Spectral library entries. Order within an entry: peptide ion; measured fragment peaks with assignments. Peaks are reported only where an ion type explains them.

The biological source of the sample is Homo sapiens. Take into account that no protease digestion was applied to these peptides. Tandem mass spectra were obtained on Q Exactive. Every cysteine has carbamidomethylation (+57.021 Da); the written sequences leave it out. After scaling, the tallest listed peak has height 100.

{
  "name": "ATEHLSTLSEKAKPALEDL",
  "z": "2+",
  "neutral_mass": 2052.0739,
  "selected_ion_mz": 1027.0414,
  "msms": [[411.201,1.22,"a4"],[439.193,3.36,"b4"],[524.282,2.59,"a5"],[526.248,1.37,"b10-H2O^2"],[552.278,4.89,"b5"],[639.311,2.60,"b6"],[657.345,9.12,"y6"],[785.440,1.54,"y7"],[835.425,1.53,"b8-H2O"],[853.441,1.17,"b8"],[961.496,1.04,"b18^2"],[984.565,1.31,"y9"],[1018.048,2.15,"precursor-H2O^2"],[1200.641,3.63,"y11"],[1250.624,1.09,"b12-H2O"],[1268.625,1.26,"b12"],[1313.721,1.23,"y12"],[1396.746,7.09,"b13"],[1414.760,1.88,"y13"],[1501.807,3.87,"y14"],[1614.865,1.72,"y15"],[1677.909,4.79,"b16"],[1751.933,3.73,"y16"],[1806.956,6.88,"b17"],[1921.983,7.64,"b18"],[2053.078,100.00,"precursor"]]
}
How sure: 0.99

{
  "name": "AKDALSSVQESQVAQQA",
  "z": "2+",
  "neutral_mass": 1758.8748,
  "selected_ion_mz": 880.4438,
  "msms": [[101.072,23.25,"Imm-Q"],[200.104,89.40,"y2-H2O"],[200.140,11.34,"b2"],[201.088,52.83,"y2-NH3"],[218.114,77.83,"y2"],[299.173,9.74,"int QVA"],[315.167,15.82,"b3"],[328.163,56.30,"y3-H2O"],[329.145,41.43,"y3-NH3"],[346.173,24.10,"y3"],[386.205,10.13,"b4"],[400.183,19.60,"y4-NH3"],[417.210,18.73,"y4"],[499.291,28.42,"b5"],[516.282,10.48,"y5"],[586.320,21.00,"b6"],[673.353,13.09,"b7"],[754.413,12.70,"b8-H2O"],[772.421,36.62,"b8"],[900.481,25.49,"b9"],[1029.521,40.50,"b10"],[1116.550,18.51,"b11"],[1226.615,23.62,"b12-H2O"],[1244.618,61.13,"b12"],[1325.674,15.59,"b13-H2O"],[1326.654,10.34,"b13-NH3"],[1343.688,100.00,"b13"],[1396.718,14.84,"b14-H2O"],[1414.721,67.38,"b14"],[1542.774,28.81,"b15"],[1670.842,18.41,"b16"]]
}
How sure: 0.99

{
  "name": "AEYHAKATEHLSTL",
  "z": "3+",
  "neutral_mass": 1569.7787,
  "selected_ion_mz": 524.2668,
  "msms": [[102.054,15.86,"Imm-E"],[110.072,48.12,"Imm-H"],[132.102,50.98,"y1"],[136.076,20.85,"Imm-Y"],[173.093,48.36,"a2"],[201.087,28.69,"b2"],[233.150,30.42,"y2"],[301.130,23.55,"int YH"],[501.209,15.58,"b4"],[1110.536,35.94,"a10"],[1138.535,100.00,"b10"],[1223.617,36.01,"a11"],[1251.615,65.33,"b11"],[1320.639,51.27,"b12-H2O"],[1338.652,53.52,"b12"],[1370.699,27.78,"y12"],[1421.680,31.01,"b13-H2O"],[1439.697,24.07,"b13"],[1499.751,10.95,"y13"]]
}
How sure: 0.99

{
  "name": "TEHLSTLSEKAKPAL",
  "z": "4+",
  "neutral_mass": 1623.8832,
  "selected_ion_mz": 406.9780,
  "msms": [[102.056,25.32,"Imm-E"],[110.072,56.15,"Imm-H"],[132.103,20.12,"y1"],[169.098,11.39,"int PA"],[187.145,9.80,"int TL-CO"],[189.088,15.52,"int ST"],[197.129,29.86,"int TL-H2O"],[215.140,9.75,"int TL"],[249.099,18.31,"int EH-H2O"],[267.109,19.41,"int EH"],[300.193,25.22,"y3"],[350.146,12.02,"b3-H2O"],[368.158,20.97,"b3"],[499.324,14.39,"y5"],[627.419,10.06,"y6"],[629.377,14.87,"y12^2"],[651.310,9.36,"b6-H2O"],[843.499,47.29,"y8"],[956.578,26.12,"y9"],[1144.661,29.86,"y11"],[1308.697,28.83,"b12-NH3"],[1505.839,100.00,"y14-H2O"],[1523.841,33.59,"y14"]]
}
How sure: 0.99

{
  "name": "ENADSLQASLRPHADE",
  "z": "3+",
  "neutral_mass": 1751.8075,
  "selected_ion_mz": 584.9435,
  "msms": [[102.056,12.55,"a1"],[148.061,7.77,"y1"],[187.072,7.66,"int AD"],[226.083,44.97,"b2-H2O"],[242.151,9.22,"int LQ"],[244.094,11.87,"b2"],[274.104,8.61,"int ADS"],[297.120,17.07,"b3-H2O"],[553.276,18.23,"y10-H2O^2"],[568.237,25.10,"y5"],[724.340,12.87,"y6"],[837.423,14.06,"y7"],[924.457,51.12,"y8"],[977.480,12.68,"y9-H2O"],[995.492,100.00,"y9"],[1106.529,74.80,"y10-NH3"],[1123.552,75.05,"y10"],[1236.633,34.79,"y11"],[1323.667,59.42,"y12"],[1420.684,13.24,"y13-H2O"],[1438.695,52.34,"y13"],[1491.717,8.06,"y14-H2O"],[1509.732,28.00,"y14"]]
}
How sure: 0.99

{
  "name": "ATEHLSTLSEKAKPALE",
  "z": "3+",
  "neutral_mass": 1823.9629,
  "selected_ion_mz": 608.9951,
  "msms": [[102.056,4.61,"Imm-E"],[110.072,6.31,"Imm-H"],[130.050,2.61,"y1-H2O"],[145.097,3.29,"a2"],[148.061,8.20,"y1"],[169.097,2.91,"int PA"],[173.092,2.90,"b2"],[201.124,2.89,"int LS"],[251.151,3.84,"int HL"],[261.145,5.80,"y2"],[429.236,9.34,"y4"],[439.193,3.78,"b4"],[552.276,6.45,"b5"],[557.337,2.78,"y5"],[628.369,6.90,"y6"],[722.353,6.65,"b7-H2O"],[740.357,5.44,"b7"],[756.466,7.23,"y7"],[835.427,3.28,"b8-H2O"],[972.535,10.46,"y9"],[1273.704,7.81,"y12"],[1386.789,13.35,"y13"],[1523.850,20.75,"y14"],[1564.835,4.44,"b15"],[1634.882,8.73,"y15-H2O"],[1649.923,11.49,"a16"],[1652.896,13.10,"y15"],[1677.924,8.25,"b16"],[1753.931,10.00,"y16"],[1824.974,100.00,"precursor"]]
}
How sure: 0.99